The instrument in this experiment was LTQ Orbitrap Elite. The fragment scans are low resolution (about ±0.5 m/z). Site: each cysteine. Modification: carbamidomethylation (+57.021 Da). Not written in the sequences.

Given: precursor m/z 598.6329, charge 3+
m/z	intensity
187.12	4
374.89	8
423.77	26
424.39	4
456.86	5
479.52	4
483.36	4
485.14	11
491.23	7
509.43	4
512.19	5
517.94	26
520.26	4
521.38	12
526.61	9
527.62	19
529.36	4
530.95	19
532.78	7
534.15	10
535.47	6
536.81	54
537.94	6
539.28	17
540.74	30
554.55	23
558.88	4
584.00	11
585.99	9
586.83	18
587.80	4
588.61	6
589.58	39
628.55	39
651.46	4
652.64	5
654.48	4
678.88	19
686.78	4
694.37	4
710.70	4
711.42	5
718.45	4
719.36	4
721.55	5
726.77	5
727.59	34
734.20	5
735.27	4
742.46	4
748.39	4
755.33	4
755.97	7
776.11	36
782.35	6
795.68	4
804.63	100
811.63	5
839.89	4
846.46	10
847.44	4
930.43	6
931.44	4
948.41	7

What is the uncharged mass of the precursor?
1792.877 Da, which is the difference m/z − 1.00728 multiplied by 3.

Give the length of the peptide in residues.
Number of residues: 17.

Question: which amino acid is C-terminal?
Lysine (K).

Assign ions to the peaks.
| m/z | ion |
|---|---|
| 846.46 | y7+ |
| 423.77 | y7++ |
| 678.88 | y12++ |
| 727.59 | y13++ |
| 776.11 | y14++ |
| 517.94 | y14+++ |
| 804.63 | y15++ |
| 536.81 | y15+++ |
| 187.12 | b2+ |
| 948.41 | b10+ |
| 554.55 | y5-H3PO4+ |
| 651.46 | y6-H3PO4+ |
| 748.39 | y7-H3PO4+ |
| 374.89 | y7-H3PO4++ |
| 711.42 | b15-H3PO4++ |
| 521.38 | b6-H2O+ or y4-H2O+ |
| 539.28 | y4+ or b6+ |
| 628.55 | y11++ or b13++ |
| 847.44 | y7+ isotope |

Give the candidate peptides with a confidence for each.
GEGPPTPPSQPPLS[+79.9663]PKK, probability 0.99

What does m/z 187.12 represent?
The peak at m/z 187.12 comes from b2+, that is, the first 2 residues (GE), charge 1+.

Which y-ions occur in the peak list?
y7, y12, y13, y14 and y15.

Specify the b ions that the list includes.
b2 and b10.

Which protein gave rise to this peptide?
Phosphatidylinositol 3,4,5-trisphosphate 5-phosphatase 1 (Inpp5d, Q9ES52), residues 959 to 975.